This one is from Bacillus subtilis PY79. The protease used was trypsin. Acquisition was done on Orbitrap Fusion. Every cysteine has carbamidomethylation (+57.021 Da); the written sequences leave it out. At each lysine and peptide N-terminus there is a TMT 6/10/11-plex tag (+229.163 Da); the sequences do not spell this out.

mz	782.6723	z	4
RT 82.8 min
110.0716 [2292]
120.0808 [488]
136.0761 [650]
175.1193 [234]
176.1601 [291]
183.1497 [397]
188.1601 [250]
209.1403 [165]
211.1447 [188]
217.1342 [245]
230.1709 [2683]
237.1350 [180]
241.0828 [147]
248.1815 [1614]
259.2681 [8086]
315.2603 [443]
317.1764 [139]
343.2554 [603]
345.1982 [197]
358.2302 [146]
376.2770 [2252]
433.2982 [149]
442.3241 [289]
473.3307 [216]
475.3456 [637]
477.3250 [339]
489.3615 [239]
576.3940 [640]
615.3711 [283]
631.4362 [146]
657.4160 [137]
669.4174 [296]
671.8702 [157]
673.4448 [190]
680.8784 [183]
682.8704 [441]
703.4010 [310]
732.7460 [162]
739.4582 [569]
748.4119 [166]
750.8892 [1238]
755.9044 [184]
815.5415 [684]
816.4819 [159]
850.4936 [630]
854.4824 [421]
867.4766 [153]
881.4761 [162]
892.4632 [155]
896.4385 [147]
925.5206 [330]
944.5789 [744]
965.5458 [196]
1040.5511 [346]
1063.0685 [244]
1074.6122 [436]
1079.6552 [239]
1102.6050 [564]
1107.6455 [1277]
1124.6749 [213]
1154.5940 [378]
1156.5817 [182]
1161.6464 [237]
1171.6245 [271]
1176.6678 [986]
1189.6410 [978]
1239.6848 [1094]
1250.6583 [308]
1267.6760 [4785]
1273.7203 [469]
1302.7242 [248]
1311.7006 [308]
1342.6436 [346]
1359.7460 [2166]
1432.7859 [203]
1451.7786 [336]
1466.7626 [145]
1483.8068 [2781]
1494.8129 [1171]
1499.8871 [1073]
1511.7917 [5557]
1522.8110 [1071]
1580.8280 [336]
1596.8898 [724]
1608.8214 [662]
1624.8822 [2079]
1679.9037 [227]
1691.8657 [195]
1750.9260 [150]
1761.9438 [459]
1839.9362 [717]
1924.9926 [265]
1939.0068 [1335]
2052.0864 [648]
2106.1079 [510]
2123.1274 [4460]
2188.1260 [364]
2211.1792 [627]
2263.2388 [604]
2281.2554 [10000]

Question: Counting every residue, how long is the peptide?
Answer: The peptide has 20 residues.

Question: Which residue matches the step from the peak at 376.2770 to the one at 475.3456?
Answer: Spacing 99.0686 -> valine (V), residue mass 99.0684.

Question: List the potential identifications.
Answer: LKDEYCPFIHVLNDADYTVK - high

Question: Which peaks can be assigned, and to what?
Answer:
  110.0716 H immonium
  120.0808 F immonium
  136.0761 Y immonium
  230.1709 tag ion
  315.2603 a1+
  343.2554 b1+
  376.2770 y1+
  475.3456 y2+
  576.3940 y3+
  682.8704 b7++
  739.4582 y4+
  815.5415 b3+
  854.4824 y5+
  881.4761 b10++
  925.5206 y6+
  944.5789 b4+
  1040.5511 y7+
  1079.6552 a5+
  1107.6455 b5+
  1154.5940 y8+
  1239.6848 a6+
  1250.6583 b6-NH3+
  1267.6760 b6+
  1483.8068 a8+
  1511.7917 b8+
  1596.8898 a9+
  1624.8822 b9+
  1761.9438 b10+

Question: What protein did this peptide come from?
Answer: Uncharacterized protein YfjC (yfjC, O31556), residues 66 to 85.